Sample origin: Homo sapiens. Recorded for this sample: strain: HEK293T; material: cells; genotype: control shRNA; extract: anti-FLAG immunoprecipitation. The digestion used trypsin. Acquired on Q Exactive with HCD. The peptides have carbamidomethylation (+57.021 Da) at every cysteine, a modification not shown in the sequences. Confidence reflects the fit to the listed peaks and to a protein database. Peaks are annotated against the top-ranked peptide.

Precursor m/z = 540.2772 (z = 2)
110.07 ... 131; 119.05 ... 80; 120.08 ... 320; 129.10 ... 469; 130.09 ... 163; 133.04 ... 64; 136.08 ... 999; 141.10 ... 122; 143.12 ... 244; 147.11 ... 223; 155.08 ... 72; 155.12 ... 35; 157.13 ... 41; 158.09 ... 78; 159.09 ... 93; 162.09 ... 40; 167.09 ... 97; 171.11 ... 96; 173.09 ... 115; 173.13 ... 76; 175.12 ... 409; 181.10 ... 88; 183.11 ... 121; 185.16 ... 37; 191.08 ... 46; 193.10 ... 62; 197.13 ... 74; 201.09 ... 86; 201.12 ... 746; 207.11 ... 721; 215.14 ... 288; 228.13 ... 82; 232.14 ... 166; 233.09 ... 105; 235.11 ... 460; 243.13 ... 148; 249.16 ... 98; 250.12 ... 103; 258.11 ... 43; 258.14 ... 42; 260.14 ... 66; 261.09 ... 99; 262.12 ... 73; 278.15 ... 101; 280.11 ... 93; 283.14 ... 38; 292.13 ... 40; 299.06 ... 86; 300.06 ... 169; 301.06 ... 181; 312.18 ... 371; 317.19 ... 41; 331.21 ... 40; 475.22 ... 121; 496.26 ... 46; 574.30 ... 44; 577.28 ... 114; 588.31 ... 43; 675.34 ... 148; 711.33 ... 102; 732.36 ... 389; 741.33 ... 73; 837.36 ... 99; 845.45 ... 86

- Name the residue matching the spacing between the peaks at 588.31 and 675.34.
  Gap 87.03: serine (S), residue mass 87.03.

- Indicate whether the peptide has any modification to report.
  Nope.

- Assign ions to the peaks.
  136.08: imm Y | 158.09: y1-NH3 | 175.12: y1 | 207.11: a2 | 232.14: y2 | 235.11: b2 | 258.14: internal IGS | 475.22: y4 | 588.31: y5 | 675.34: y6 | 732.36: y7 | 845.45: y8

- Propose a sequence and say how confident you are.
  YAIGSLNEGR
Est. probability: 99%

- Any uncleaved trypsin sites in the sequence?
  Missed sites: 0.